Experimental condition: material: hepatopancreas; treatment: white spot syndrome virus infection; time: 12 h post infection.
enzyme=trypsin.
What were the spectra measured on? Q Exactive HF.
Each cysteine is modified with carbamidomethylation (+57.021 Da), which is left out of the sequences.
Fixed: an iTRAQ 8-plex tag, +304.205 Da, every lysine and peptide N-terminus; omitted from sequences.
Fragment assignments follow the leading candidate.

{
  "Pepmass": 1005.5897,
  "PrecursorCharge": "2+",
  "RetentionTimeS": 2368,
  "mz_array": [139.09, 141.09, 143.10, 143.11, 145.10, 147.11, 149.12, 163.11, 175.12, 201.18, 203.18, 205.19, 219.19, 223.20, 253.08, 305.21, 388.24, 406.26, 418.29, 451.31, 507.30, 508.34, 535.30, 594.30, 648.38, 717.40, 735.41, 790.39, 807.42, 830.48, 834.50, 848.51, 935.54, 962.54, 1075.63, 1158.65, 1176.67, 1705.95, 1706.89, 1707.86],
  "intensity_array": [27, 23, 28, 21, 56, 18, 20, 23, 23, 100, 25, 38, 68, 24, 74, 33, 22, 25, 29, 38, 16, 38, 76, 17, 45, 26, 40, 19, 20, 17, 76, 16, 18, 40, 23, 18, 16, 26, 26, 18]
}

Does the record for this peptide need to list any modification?
No, none to report.

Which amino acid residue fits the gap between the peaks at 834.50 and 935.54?
The peaks are 101.04 apart, matching threonine (T) with residue mass 101.05.

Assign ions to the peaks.
b1 406.26 | y1 451.31 | a2 507.30 | y2 508.34 | b2 535.30 | b3 648.38 | b4-18 717.40 | b4 735.41 | b5-18 830.48 | y5 834.50 | b5 848.51 | y6 935.54 | b6 962.54 | b7 1075.63 | b8-18 1158.65 | b8 1176.67

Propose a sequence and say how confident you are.
TEISINLTPTQGK
Conf.: 99%

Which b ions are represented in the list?
b1, b2, b3, b4, b5, b6, b7 and b8.

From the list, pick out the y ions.
y1, y2, y5 and y6.

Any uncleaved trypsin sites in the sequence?
Zero missed sites.

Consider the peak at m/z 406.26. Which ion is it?
Assignment for m/z 406.26: b1, i.e. the first residue (T), charge 1+.